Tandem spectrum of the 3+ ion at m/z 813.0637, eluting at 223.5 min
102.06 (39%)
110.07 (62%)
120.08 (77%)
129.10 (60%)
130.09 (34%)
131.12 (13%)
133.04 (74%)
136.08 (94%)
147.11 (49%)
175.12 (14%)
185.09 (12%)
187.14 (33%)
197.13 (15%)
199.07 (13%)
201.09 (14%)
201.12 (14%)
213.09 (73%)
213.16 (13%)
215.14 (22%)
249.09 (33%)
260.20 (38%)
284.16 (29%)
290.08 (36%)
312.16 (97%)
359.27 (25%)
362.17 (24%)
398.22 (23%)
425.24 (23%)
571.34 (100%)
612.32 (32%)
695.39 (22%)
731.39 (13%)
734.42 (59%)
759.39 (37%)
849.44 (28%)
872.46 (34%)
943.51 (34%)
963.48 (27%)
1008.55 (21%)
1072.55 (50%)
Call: M(ox)TLLHFLAELC(cam)ENDYPDVLK (0.99)
Modified residues: oxidation on M1 and carbamidomethylation on C11; Formula: C109H169N25O34S2; Theoretical neutral mass: 2436.1705 Da; Taxon: Homo sapiens; Measured neutral mass: 2436.169 Da
Peaks accounted for:
* 147.11 = y1
* 260.20 = y2
* 359.27 = y3
* 571.34 = y5
* 734.42 = y6
* 849.44 = y7
* 963.48 = y8
* 249.09 = b2
* 362.17 = b3
* 612.32 = b5
* 759.39 = b6
* 872.46 = b7
* 943.51 = b8
* 1072.55 = b9
* 129.10 = y1-18
* 130.09 = y1-17
* 185.09 = b2-64
* 695.39 = b6-64
* 1008.55 = b9-64
* 731.39 = a6
* 187.14 = TL-28 internal
* 197.13 = TL-18 internal
* 201.09 = AE internal
* 213.09 = PD internal
* 213.16 = VL internal
* 215.14 = TL internal
* 290.08 = C(cam)E internal
* 312.16 = PDV internal
* 398.22 = LHF internal
* 425.24 = PDVL internal
* 102.06 = immonium E
* 110.07 = immonium H
* 120.08 = immonium F
* 133.04 = immonium C(cam)
* 136.08 = immonium Y

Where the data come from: Sample source (organism): Homo sapiens. Conditions of this sample: strain: HUVEC (primary human umbilical vein endothelial cells); material: endothelial cells; treatment: interleukin 1-beta; extract: cytoplasmic fraction; method: Q Exactive, data-dependent acquisition, label-free. enzyme=trypsin. Fragmentation method: HCD.